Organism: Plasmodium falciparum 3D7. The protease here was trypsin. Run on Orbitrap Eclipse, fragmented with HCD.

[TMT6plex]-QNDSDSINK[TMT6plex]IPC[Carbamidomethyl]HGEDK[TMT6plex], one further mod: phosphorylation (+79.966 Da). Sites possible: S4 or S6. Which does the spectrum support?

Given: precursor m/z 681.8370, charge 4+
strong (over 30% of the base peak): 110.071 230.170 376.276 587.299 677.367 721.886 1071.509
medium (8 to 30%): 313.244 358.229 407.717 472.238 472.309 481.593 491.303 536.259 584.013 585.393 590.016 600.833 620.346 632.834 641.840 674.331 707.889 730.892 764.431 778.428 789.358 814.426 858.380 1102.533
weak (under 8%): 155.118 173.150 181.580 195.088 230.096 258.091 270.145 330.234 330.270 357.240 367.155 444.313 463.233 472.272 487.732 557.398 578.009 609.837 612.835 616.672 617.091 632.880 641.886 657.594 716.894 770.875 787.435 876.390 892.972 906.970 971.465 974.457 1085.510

Placement on S6 fits b4 at 674.331 and b5 at 789.358; placement on S4 does not. The site is S6: [TMT6plex]-QNDSDS[Phospho]INK[TMT6plex]IPC[Carbamidomethyl]HGEDK[TMT6plex].

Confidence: 99%
Peak annotations: imm. H = 110.07; internal HG = 195.09; internal PC[Carbamidomethyl]-CO = 230.10; tag ion = 230.17; internal PC[Carbamidomethyl] = 258.09; a1 = 330.23; b1 = 358.23; y1 = 376.28; y5 2+ = 407.72; internal NK[TMT6plex]-CO = 444.31; b2 = 472.27; internal NK[TMT6plex] = 472.31; y6 2+ = 487.73; y2 = 491.30; y7 2+ = 536.26; internal INK[TMT6plex] = 585.39; b3 = 587.30; y3 = 620.35; b4 = 674.33; y4 = 677.37; b9-H3PO4 2+ = 721.89; b9 2+ = 770.88; b10-H3PO4 2+ = 778.43; b5 = 789.36; y5 = 814.43; b6-H3PO4 = 858.38; b12-H3PO4 2+ = 906.97; b7-H3PO4 = 971.47; y6 = 974.46; y7 = 1071.51; b8-H3PO4 = 1085.51